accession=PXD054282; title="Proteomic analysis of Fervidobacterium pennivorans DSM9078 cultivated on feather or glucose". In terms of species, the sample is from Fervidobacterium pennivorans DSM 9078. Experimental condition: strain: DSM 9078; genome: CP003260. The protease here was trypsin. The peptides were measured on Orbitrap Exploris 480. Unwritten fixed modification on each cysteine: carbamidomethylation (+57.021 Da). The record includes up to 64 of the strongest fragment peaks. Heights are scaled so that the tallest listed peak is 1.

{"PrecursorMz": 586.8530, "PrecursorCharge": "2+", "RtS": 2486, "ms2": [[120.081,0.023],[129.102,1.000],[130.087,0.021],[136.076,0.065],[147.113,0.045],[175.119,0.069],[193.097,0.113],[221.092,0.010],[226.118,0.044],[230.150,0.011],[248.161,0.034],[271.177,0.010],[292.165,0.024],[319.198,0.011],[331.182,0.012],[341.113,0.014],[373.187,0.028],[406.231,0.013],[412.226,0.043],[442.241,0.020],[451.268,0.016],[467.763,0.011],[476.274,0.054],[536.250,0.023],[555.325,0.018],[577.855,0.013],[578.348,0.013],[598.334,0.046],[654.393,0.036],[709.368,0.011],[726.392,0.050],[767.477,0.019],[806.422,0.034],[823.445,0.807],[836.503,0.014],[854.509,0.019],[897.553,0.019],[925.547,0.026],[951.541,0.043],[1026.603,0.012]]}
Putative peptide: RAVDIVLSATK
Reliability: 90%
Intensity explained: 46%; Precursor neutral mass: 1171.691 Da; Order taken from the database: R1-D4
Assignments: 129.102 = y1-H2O, 130.087 = y1-NH3, 147.113 = y1, 230.150 = y2-H2O, 248.161 = y2, 319.198 = y3, 406.231 = y4, 442.241 = b4, 555.325 = b5, 654.393 = b6, 767.477 = b7, 836.503 = b8-H2O, 854.509 = b8, 897.553 = a9, 925.547 = b9, 1026.603 = b10
Probably co-isolated: GYKPQFYIR, 2+, precursor 586.32. Ions: 175.119 = y1, 221.092 = b2, 451.268 = y3, 598.334 = y4, 726.392 = y5, 823.445 = y6, 951.541 = y7